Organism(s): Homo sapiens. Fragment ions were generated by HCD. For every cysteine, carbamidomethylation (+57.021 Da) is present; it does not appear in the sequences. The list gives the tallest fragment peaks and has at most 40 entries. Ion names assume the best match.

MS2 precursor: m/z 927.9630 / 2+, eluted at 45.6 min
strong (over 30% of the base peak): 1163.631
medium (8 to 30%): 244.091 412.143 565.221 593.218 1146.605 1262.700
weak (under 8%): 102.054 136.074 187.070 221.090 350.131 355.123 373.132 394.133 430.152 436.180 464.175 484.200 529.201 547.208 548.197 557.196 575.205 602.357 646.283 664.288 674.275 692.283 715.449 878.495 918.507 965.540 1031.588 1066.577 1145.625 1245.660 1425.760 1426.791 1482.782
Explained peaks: 1163.631 = y10, 1262.700 = y11, 1146.605 = y10-NH3, 412.143 = b5-H2O, 244.091 = b3, 593.218 = b6, 565.221 = a6, 575.205 = b6-H2O, 187.070 = b2, 664.288 = a7, 1482.782 = y13, 136.074 = imm Y, 1066.577 = y9, 355.123 = b4-H2O, 674.275 = b7-H2O, 692.283 = b7, 1425.760 = y12, 878.495 = y7, 102.054 = a1, 1145.625 = y10-H2O, 350.131 = int. EGY, 221.090 = int. GY, 373.132 = b4, 430.152 = b5, 602.357 = y5, 965.540 = y8
Best hit: EGGEGYVPTSYLRVTLN (secure, 99%)
Modified residues: none
Elemental formula: C82H127N21O28
Precursor error: -2.4 ppm
Intensity explained: 86%
Bond coverage: 10 of 16
Species: Homo sapiens